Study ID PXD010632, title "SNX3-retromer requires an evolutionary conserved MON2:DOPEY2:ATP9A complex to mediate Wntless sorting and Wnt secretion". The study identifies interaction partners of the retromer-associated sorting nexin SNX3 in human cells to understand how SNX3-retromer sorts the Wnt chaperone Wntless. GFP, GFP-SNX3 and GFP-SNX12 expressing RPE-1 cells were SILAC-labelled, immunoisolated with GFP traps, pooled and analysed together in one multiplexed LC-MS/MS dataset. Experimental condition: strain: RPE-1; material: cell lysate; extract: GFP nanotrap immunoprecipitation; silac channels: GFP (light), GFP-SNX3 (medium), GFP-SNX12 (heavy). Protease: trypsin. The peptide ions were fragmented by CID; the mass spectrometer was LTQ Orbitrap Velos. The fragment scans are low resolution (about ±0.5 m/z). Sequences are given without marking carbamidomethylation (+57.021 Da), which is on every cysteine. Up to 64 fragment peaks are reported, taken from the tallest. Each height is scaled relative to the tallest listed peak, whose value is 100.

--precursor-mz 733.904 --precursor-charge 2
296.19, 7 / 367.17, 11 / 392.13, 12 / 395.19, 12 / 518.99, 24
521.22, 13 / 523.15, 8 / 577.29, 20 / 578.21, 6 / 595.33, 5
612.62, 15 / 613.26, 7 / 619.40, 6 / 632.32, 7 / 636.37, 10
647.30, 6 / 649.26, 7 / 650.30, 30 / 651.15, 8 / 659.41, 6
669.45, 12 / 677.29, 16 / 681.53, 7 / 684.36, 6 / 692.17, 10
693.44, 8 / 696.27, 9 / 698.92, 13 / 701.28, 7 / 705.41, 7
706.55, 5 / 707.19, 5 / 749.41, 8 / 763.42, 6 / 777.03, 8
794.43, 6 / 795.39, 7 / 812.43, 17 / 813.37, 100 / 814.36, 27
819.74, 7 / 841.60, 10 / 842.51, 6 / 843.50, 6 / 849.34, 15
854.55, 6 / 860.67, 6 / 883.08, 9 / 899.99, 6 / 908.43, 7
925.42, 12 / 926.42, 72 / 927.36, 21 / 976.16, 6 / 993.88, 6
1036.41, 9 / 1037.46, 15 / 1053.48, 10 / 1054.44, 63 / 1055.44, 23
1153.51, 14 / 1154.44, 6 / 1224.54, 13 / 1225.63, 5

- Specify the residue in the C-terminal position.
  K, lysine.

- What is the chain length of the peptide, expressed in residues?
  12 residues.

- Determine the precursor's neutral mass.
  Subtract 1.00728 from the m/z and multiply the result by 2: 1465.793 Da.

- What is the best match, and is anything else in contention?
  ELAVQIYEEAR[+10.0083]K[+8.0142] - near certain, 99%

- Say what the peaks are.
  {"b3-H2O": 296.19, "y3": 392.13, "b4-H2O": 395.19, "y4": 521.22, "b5-H2O": 523.15, "y9^2": 577.29, "y5-H2O": 632.32, "b6-H2O": 636.37, "y5": 650.30, "y5 13C": 651.15, "y11^2": 669.45, "y6-H2O": 795.39, "y6": 813.37, "y6 13C": 814.36, "y7-H2O": 908.43, "y7": 926.42, "y7 13C": 927.36, "y8-H2O": 1036.41, "y8-NH3": 1037.46, "y8": 1054.44, "y8 13C": 1055.44, "y9": 1153.51, "y9 13C": 1154.44, "y10": 1224.54, "y10 13C": 1225.63}

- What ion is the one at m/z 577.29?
  The ion observed at m/z 577.29 is y9^2. It represents the last 9 residues (VQIYEEARK), charge 2+.

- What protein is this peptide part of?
  ATP-dependent RNA helicase DDX3X (DDX3X, O00571), residues 277 to 288; number of other genes with the same peptide: 1.

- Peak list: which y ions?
  y3, y4, y5, y6, y7, y8, y9, y10 and y11.

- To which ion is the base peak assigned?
  m/z 813.37 = y6; the last 6 residues (YEEARK), charge 1+.